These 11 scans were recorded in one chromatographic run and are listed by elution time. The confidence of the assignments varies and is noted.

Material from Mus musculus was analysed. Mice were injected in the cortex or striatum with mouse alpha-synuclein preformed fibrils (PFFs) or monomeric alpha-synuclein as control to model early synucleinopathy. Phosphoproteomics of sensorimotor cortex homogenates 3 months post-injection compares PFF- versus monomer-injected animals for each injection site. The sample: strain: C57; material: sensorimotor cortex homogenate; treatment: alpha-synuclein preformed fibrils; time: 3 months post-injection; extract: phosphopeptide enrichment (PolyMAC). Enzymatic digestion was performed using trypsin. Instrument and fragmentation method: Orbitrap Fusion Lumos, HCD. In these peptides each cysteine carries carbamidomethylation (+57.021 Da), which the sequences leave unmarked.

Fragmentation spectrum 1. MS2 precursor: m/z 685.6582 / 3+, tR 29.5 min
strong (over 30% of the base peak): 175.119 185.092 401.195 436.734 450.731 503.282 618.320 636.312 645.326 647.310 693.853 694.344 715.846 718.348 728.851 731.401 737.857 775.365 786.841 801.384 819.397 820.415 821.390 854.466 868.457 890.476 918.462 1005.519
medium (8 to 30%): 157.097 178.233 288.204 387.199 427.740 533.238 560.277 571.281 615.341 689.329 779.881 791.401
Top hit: GNKSPSPPPDGS(+79.97)PAATPEIR (good, 90%)
Molecular formula: C84H136N25O33P
Calculated monoisotopic mass: 2053.9470 Da
Precursor error: +2.8 ppm
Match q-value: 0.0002
Protein match: Myc box-dependent-interacting protein 1 (Bin1, O08539)
Identified fragments: {"175.119": "y1", "288.204": "y2", "615.341": "y5", "854.466": "y8", "427.740": "y8(2+)", "387.199": "b4", "571.281": "b6", "645.326": "y13-H3PO4(2+)", "693.853": "y14-H3PO4(2+)", "636.312": "b14-H3PO4(2+)"}

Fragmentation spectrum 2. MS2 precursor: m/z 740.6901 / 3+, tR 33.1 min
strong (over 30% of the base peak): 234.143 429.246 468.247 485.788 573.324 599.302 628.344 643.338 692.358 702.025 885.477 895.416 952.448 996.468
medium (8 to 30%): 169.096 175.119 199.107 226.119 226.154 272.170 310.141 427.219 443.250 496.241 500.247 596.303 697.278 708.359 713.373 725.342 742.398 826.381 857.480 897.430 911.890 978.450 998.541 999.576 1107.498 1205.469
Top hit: LRDDKTGVIQTS(+79.97)TEQSFSK (good, 85%); else LRDDKTGVIQTST(+79.97)EQSFSK (speculative, 10%)
Molecular formula: C90H151N26O37P
Calculated monoisotopic mass: 2219.0471 Da
Precursor error: +0.6 ppm
Protein match: Microtubule-associated protein 2 (Map2, P20357)
Identified fragments, taking the likeliest candidate: {"234.143": "y2", "468.247": "y4", "596.303": "y5", "725.342": "y6", "826.381": "y7", "500.247": "b4", "628.344": "b5", "885.477": "b8", "443.250": "b8(2+)", "895.416": "y8-H3PO4", "996.468": "y9-H3PO4", "1205.469": "y10-NH3", "857.480": "a8"}

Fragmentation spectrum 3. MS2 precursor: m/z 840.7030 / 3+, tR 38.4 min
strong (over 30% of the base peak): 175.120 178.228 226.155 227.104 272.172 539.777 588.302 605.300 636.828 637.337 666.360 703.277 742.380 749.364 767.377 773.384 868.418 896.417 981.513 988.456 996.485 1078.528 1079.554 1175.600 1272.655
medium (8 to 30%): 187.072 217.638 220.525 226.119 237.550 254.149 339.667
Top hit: (+42.01)-SSDT(+79.97)S(+79.97)PAVVTTPPPPSMPHKER (speculative, 15%); else (+42.01)-S(+79.97)SDTS(+79.97)PAVVTTPPPPSMPHKER (speculative, 10%); else (+42.01)-SSDTS(+79.97)PAVVTT(+79.97)PPPPSMPHKER (speculative, 10%); else (+42.01)-SS(+79.97)DTS(+79.97)PAVVTTPPPPSMPHKER (speculative, 10%)
Identified fragments, taking the likeliest candidate: {"175.120": "y1", "666.360": "y5", "1078.528": "y9", "539.777": "y9(2+)", "1175.600": "y10", "588.302": "y10(2+)", "1272.655": "y11", "636.828": "y11(2+)"}

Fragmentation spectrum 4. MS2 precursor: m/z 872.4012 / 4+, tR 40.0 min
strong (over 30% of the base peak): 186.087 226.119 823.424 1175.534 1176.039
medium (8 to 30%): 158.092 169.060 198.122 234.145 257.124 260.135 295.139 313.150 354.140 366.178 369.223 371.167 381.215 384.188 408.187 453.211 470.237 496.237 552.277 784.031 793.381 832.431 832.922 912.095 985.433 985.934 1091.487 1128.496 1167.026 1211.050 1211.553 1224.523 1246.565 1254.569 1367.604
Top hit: NAGQVVSPQSAPACAENKNDVSRENS(+79.97)TVDFSK (tentative, 40%); else NAGQVVSPQSAPACAENKNDVS(+79.97)RENSTVDFSK (speculative, 30%); else NAGQVVSPQSAPACAENKNDVSRENST(+79.97)VDFSK (speculative, 20%)
Protein match: Sodium-driven chloride bicarbonate exchanger (Slc4a10, Q5DTL9)
Identified fragments, taking the likeliest candidate: {"234.145": "y2", "381.215": "y3", "496.237": "y4", "1224.523": "y21(2+)", "1367.604": "y24(2+)", "186.087": "b2", "371.167": "b4", "470.237": "b5", "1091.487": "y19-H3PO4(2+)", "1175.534": "y21-H3PO4(2+)", "1211.050": "y22-H3PO4(2+)", "1254.569": "y23-H3PO4(2+)", "169.060": "b2-NH3", "354.140": "b4-NH3", "453.211": "b5-NH3", "552.277": "b6-NH3", "1246.565": "b24-H2O(2+)", "158.092": "a2", "198.122": "internal PQ-CO", "226.119": "internal PQ", "257.124": "internal AGQ", "295.139": "internal SPQ-H2O", "313.150": "internal SPQ", "384.188": "internal PQSA", "1176.039": "y21-H3PO4(2+) iso1", "1211.553": "y22-H3PO4(2+) iso1"}

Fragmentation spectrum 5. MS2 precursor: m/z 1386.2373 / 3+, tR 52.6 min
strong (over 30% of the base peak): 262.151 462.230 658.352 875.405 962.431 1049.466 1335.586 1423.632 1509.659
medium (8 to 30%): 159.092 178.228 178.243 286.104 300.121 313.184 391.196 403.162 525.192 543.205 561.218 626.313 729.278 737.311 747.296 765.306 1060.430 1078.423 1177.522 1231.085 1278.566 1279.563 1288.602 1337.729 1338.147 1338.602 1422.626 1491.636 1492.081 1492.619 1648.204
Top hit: TSSSSEWPSEPSKGNS(+79.97)LDSDECSLSSGTQSSGCPVAESR (speculative, 30%); else TSSSSEWPSEPSKGNSLDS(+79.97)DECSLSSGTQSSGCPVAESR (speculative, 25%); else TSSSSEWPSEPS(+79.97)KGNSLDSDECSLSSGTQSSGCPVAESR (speculative, 20%); else TSSSSEWPSEPSKGNSLDSDECS(+79.97)LSSGTQSSGCPVAESR (speculative, 10%)
Protein match: Rho guanine nucleotide exchange factor TIAM2 (Tiam2, Q6ZPF3)
Identified fragments, taking the likeliest candidate: {"262.151": "y2", "391.196": "y3", "462.230": "y4", "658.352": "y6", "875.405": "y8", "962.431": "y9", "1049.466": "y10", "1177.522": "y11", "1278.566": "y12", "1335.586": "y13", "1422.626": "y14", "1509.659": "y15", "765.306": "b7", "1078.423": "b10", "1492.619": "y15-NH3", "561.218": "b6-H2O", "747.296": "b7-H2O", "1060.430": "b10-H2O", "737.311": "a7", "313.184": "internal PSK", "403.162": "internal SEW", "626.313": "internal PSEPSK", "159.092": "imm(W)", "1279.563": "y12 iso1", "1423.632": "y14 iso1"}

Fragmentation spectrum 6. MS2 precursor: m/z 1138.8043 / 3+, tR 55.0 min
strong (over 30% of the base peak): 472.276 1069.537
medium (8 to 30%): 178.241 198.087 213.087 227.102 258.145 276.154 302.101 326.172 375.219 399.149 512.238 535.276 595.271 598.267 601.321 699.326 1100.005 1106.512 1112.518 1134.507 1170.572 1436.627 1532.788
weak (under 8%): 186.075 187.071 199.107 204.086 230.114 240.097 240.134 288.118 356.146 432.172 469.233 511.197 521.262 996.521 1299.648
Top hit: GSAESPDEGIT(+79.97)TTEGEGECEQTPEELEPVEK (speculative, 15%); else GSAESPDEGITT(+79.97)TEGEGECEQTPEELEPVEK (speculative, 15%); else GSAESPDEGITTT(+79.97)EGEGECEQTPEELEPVEK (speculative, 15%); else GSAES(+79.97)PDEGITTTEGEGECEQTPEELEPVEK (speculative, 10%)
Identified fragments, taking the likeliest candidate: {"276.154": "y2", "375.219": "y3", "472.276": "y4", "601.321": "y5", "1069.537": "y9", "535.276": "y9(2+)", "1170.572": "y10", "432.172": "b5", "258.145": "y2-H2O", "198.087": "b3-H2O", "187.071": "internal EG", "199.107": "internal TP", "213.087": "internal PD", "227.102": "internal PE", "230.114": "internal QT", "288.118": "internal SAE", "326.172": "internal EPV", "356.146": "internal PEE", "399.149": "internal PDEG", "598.267": "internal PEELE"}

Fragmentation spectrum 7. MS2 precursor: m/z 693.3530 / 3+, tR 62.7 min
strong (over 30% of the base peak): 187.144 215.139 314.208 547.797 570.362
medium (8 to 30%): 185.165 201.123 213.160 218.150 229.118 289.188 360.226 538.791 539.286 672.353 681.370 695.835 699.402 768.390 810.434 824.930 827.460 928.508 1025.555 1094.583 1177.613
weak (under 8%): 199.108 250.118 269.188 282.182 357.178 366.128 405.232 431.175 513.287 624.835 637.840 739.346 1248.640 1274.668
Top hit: TLVLSSSPTS(+79.97)PTQEPLAAAK (good, 95%)
Molecular formula: C87H149N22O34P
Calculated monoisotopic mass: 2077.0344 Da
Precursor error: +1.3 ppm
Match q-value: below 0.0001
Protein match: Rab-3A-interacting protein (Rab3ip, Q68EF0)
Identified fragments: {"218.150": "y2", "289.188": "y3", "360.226": "y4", "570.362": "y6", "699.402": "y7", "827.460": "y8", "928.508": "y9", "1025.555": "y10", "513.287": "y10(2+)", "695.835": "y13(2+)", "739.346": "y14(2+)", "215.139": "b2", "314.208": "b3", "201.123": "y2-NH3", "810.434": "y8-NH3", "405.232": "y8-H2O(2+)", "1094.583": "y11-H3PO4", "547.797": "y11-H3PO4(2+)", "187.144": "a2", "185.165": "internal LV-CO", "199.108": "internal PT", "213.160": "internal LV", "282.182": "internal PLA"}

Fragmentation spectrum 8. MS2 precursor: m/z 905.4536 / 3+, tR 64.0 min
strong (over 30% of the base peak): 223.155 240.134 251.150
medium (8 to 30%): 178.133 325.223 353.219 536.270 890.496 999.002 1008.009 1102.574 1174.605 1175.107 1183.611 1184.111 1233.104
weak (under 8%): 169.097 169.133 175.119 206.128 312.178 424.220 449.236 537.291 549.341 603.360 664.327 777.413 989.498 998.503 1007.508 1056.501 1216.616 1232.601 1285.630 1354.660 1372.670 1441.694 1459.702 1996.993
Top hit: HIPAALPVSGTLSSS(+79.97)NPDLLQSHHR (fair, 65%); else HIPAALPVSGTLSS(+79.97)SNPDLLQSHHR (speculative, 20%); else HIPAALPVSGTLS(+79.97)SSNPDLLQSHHR (speculative, 10%)
Protein match: Rap guanine nucleotide exchange factor 2 (Rapgef2, Q8CHG7)
Identified fragments, taking the likeliest candidate: {"175.119": "y1", "312.178": "y2", "449.236": "y3", "536.270": "y4", "664.327": "y5", "777.413": "y6", "890.496": "y7", "1102.574": "y9", "1216.616": "y10", "1056.501": "y19(2+)", "1232.601": "y23(2+)", "251.150": "b2", "603.360": "b6", "1285.630": "y11-H3PO4", "1372.670": "y12-H3PO4", "1459.702": "y13-H3PO4", "1007.508": "y19-H3PO4(2+)", "1183.611": "y23-H3PO4(2+)", "223.155": "a2", "169.097": "internal PA", "240.134": "internal PAA", "353.219": "internal IPAA", "549.341": "internal PAALPV", "1008.009": "y19-H3PO4(2+) iso1", "1184.111": "y23-H3PO4(2+) iso1", "1233.104": "y23(2+) iso1"}

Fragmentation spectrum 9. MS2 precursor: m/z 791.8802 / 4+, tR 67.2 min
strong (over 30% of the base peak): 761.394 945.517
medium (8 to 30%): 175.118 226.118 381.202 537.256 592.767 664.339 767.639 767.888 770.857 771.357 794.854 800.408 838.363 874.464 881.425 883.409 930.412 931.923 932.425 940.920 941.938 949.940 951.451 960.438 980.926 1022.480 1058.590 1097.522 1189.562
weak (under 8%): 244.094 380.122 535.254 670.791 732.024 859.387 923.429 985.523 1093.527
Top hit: SPRPQSFCHSSSIS(+79.97)PQDKLALPGFSTPR (speculative, 35%); else SPRPQSFCHSSS(+79.97)ISPQDKLALPGFSTPR (speculative, 30%); else SPRPQSFCHSS(+79.97)SISPQDKLALPGFSTPR (speculative, 20%); else SPRPQSFCHS(+79.97)SSISPQDKLALPGFSTPR (speculative, 5%)
Protein match: Arf-GAP with SH3 domain, ANK repeat and PH domain-containing protein 1 (Asap1, Q9QWY8)
Identified fragments, taking the likeliest candidate: {"175.118": "y1", "664.339": "y6", "761.394": "y7", "381.202": "y7(2+)", "945.517": "y9", "1058.590": "y10", "800.408": "b7", "960.438": "b8", "592.767": "b10(2+)", "985.523": "y19-H3PO4(2+)", "670.791": "b12-H2O(2+)", "770.857": "b14-H3PO4(2+)", "883.409": "b16-H3PO4(2+)", "940.920": "b17-H3PO4(2+)", "226.118": "internal PQ", "244.094": "internal QD", "771.357": "b14-H3PO4(2+) iso1"}

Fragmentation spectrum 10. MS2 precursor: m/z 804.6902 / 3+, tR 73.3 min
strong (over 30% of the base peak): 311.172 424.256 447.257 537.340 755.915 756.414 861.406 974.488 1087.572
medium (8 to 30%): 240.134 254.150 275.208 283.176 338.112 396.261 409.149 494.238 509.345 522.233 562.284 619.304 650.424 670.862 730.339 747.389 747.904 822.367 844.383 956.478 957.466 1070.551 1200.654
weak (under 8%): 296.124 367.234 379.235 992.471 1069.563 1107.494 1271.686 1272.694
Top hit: APVSVACGGES(+79.97)PLDGICLSEADK (tentative, 45%); else APVS(+79.97)VACGGESPLDGICLSEADK (speculative, 15%)
Identified fragments, taking the likeliest candidate: {"822.367": "y7", "992.471": "y9", "1107.494": "y10"}

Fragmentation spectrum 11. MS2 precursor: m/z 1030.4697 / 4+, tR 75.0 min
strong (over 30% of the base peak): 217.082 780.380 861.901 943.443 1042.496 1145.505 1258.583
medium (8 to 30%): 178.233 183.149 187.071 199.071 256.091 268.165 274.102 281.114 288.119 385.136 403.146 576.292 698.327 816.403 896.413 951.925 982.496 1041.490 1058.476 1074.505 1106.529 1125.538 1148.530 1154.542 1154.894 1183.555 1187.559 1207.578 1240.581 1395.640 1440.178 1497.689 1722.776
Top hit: ADSEASSGPLLDDKASSKNDLQS(+79.97)PTEHISDYGFGGVMGR (fair, 65%); else ADSEASS(+79.97)GPLLDDKASSKNDLQSPTEHISDYGFGGVMGR (speculative, 5%); else ADSEASSGPLLDDKASS(+79.97)KNDLQSPTEHISDYGFGGVMGR (speculative, 5%); else ADSEASSGPLLDDKAS(+79.97)SKNDLQSPTEHISDYGFGGVMGR (speculative, 5%)
Protein match: SLIT-ROBO Rho GTPase-activating protein 3 (Srgap3, Q812A2)
Identified fragments, taking the likeliest candidate: {"576.292": "y6", "780.380": "y8", "943.443": "y9", "1058.476": "y10", "1145.505": "y11", "1258.583": "y12", "1395.640": "y13", "698.327": "y13(2+)", "1722.776": "y16", "861.901": "y16(2+)", "187.071": "b2", "274.102": "b3", "403.146": "b4", "1240.581": "y12-H2O", "896.413": "y17-H3PO4(2+)", "1074.505": "y20-H3PO4(2+)", "256.091": "b3-H2O", "385.136": "b4-H2O", "1042.496": "b21-H2O(2+)", "199.071": "internal SE-H2O", "217.082": "internal SE", "268.165": "internal GPL", "288.119": "internal SEA"}